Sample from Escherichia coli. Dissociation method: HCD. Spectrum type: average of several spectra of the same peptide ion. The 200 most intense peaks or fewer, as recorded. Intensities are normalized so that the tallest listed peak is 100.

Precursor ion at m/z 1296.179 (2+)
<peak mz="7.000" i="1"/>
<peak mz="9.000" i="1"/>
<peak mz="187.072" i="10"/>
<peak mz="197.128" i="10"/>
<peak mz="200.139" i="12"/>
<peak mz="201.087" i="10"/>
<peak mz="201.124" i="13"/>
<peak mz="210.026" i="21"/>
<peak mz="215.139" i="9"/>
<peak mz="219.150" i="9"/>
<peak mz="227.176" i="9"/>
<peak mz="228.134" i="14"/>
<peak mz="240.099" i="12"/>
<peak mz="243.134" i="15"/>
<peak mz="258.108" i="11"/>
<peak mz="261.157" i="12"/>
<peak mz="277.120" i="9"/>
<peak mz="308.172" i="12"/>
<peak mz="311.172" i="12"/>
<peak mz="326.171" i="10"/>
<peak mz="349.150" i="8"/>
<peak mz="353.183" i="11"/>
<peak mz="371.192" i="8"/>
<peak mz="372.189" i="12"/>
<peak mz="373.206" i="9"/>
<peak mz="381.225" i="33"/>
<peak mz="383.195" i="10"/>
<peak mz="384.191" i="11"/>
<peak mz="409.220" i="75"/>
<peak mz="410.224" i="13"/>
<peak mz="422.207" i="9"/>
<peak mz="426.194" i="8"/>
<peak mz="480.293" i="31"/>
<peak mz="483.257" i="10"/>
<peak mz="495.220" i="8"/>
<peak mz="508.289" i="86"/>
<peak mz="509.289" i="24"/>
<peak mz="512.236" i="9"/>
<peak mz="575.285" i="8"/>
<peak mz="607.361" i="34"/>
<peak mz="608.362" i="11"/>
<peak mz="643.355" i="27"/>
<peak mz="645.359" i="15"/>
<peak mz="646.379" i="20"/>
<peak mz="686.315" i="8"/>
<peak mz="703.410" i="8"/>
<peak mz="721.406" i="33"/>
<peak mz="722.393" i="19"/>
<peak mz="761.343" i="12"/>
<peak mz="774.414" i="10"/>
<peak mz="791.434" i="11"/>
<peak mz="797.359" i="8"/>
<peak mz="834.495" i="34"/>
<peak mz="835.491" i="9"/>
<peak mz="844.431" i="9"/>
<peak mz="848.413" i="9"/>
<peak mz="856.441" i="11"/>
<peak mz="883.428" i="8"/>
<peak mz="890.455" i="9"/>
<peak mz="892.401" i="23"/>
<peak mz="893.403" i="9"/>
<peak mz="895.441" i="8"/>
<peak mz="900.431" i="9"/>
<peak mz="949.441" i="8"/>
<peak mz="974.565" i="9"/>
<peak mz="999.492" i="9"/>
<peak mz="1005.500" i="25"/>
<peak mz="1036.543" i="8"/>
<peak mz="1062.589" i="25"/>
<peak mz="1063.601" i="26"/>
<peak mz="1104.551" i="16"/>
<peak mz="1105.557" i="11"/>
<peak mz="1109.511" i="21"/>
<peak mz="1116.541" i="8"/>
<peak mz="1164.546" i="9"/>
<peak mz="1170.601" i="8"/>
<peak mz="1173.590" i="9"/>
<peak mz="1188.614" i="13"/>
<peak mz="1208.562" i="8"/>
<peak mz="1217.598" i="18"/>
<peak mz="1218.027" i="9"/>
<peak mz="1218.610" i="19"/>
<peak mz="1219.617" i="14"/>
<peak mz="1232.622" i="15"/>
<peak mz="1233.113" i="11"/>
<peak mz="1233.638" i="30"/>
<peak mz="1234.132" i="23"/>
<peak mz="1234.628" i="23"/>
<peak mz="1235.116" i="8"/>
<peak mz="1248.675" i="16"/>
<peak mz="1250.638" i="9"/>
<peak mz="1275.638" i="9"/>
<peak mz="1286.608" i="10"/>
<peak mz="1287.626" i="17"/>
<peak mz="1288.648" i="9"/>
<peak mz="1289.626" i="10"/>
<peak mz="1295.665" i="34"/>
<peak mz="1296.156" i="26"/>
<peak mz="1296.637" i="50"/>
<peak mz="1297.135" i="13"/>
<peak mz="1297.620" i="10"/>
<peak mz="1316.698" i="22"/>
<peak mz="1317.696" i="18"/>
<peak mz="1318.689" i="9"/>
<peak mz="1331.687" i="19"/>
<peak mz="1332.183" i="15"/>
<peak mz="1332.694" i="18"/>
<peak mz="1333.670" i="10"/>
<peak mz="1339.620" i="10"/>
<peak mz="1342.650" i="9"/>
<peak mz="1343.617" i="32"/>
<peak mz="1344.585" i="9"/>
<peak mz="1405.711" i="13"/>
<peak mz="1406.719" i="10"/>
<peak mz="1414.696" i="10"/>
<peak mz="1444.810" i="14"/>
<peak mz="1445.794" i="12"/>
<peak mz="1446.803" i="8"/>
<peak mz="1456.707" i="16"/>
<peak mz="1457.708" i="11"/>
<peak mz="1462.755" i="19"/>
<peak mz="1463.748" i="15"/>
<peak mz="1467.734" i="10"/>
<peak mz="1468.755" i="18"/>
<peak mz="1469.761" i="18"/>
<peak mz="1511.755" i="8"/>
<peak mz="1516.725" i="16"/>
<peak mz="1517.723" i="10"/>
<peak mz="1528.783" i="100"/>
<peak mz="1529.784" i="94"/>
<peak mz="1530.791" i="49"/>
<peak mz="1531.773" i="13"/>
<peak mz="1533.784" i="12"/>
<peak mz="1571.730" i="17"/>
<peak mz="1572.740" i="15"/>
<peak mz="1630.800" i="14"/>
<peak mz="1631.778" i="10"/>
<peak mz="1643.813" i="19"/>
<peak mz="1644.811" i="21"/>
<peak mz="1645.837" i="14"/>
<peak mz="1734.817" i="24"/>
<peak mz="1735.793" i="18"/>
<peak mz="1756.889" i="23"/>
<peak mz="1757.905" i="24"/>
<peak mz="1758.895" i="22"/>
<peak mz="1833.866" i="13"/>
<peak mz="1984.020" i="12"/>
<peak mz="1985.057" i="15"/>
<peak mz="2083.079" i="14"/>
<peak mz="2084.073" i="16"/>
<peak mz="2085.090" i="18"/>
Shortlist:
1) SLAHVVN[Deamidated]ILDPDVIVLGGGMSNVDR	secure, 99%
PTMs: deamidation on N7; Monoisotopic mass: 2590.3425 Da; Intensity explained: 40%; Bond coverage: 12 of 24; Protein: Fructokinase (mak, P23917); Position in protein: 235-259
Ion assignments:
892.401,y9
1005.500,y10
1104.551,y11
1316.698,y13
1528.783,y15
1643.813,y16
1756.889,y17
1985.057,y19
201.124,b2
409.220,b4
508.289,b5
607.361,b6
722.393,b7
1063.601,b10
1275.638,b12
372.189,y3-17
761.343,y7-17
1414.696,y14-17
1511.755,y15-17
1984.020,b20-18
1036.543,b21-17(2+)
381.225,a4
480.293,a5
228.134,internal-LGG
308.172,internal-AHV
326.171,internal-LDP
410.224,b4 13C
509.289,b5 13C
608.362,b6 13C
893.403,y9 13C
1105.557,y11 13C
1317.696,y13 13C
1318.689,y13 13C2
1529.784,y15 13C
1530.791,y15 13C2
1531.773,y15 13C3
1644.811,y16 13C
1645.837,y16 13C2
1757.905,y17 13C
1758.895,y17 13C2